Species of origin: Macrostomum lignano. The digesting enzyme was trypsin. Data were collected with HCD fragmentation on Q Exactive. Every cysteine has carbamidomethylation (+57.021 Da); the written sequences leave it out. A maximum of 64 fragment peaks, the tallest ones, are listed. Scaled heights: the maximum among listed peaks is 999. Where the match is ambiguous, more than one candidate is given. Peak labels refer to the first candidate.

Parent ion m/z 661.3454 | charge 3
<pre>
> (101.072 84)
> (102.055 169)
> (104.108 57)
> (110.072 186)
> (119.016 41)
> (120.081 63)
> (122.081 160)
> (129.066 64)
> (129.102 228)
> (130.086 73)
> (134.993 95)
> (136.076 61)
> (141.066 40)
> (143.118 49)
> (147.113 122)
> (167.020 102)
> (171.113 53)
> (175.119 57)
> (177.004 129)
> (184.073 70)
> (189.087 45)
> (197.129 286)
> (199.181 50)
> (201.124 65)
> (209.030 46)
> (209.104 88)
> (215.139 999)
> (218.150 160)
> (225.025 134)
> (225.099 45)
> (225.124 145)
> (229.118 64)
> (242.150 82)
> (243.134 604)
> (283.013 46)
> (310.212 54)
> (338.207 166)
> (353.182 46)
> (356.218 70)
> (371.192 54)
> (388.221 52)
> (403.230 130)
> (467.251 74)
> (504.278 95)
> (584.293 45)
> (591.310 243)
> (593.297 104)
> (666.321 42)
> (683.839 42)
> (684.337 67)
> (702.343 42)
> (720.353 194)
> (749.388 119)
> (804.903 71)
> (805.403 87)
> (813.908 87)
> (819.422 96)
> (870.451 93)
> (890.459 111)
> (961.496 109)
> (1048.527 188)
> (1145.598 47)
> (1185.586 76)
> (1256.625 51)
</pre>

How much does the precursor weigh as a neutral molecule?
Subtract 1.00728 from the m/z and multiply the result by 3: 1981.014 Da.

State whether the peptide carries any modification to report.
No modification to report.

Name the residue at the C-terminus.
Lysine, K.

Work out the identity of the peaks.
215.14 (a2); 243.13 (b2); 591.31 (y6); 129.10 (y1-H2O); 720.35 (y7); 1048.53 (y11); 110.07 (imm. H); 102.06 (a1); 338.21 (b3-H2O); 218.15 (y2); 225.12 (b2-H2O); 403.23 (y4); 147.11 (y1); 749.39 (y15(2+)); 890.46 (y9); 961.50 (y10); 593.30 (y12(2+)); 819.42 (y8); 504.28 (y5); 870.45 (y17(2+)); 209.10 (internal AH); 813.91 (y16(2+)); 805.40 (y16-H2O(2+) iso1); 101.07 (imm. Q); 242.15 (internal LQ); 1185.59 (y12); 467.25 (b4-H2O); 130.09 (y1-NH3); 804.90 (y16-H2O(2+)); 356.22 (b3); 684.34 (y14-NH3(2+)); 201.12 (y2-NH3); 229.12 (internal VE); 371.19 (internal ELQ); 171.11 (internal AV); 1256.63 (y13); 143.12 (internal AV-CO); 1145.60 (b11-H2O); 353.18 (internal ELQ-H2O); 225.10 (internal HS); 189.09 (internal ST); 584.29 (y12-H2O(2+)); 702.34 (y7-H2O); 683.84 (y14-H2O(2+))

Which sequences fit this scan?
ELLELQAHSAAVESTGQAK
Confidence: 99%

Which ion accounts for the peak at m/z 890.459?
The annotation at m/z 890.459 is y9, which stands for the last 9 residues (AVESTGQAK), charge 1+.

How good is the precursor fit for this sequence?
Calculated m/z 661.3445 implies an error of +1.4 ppm.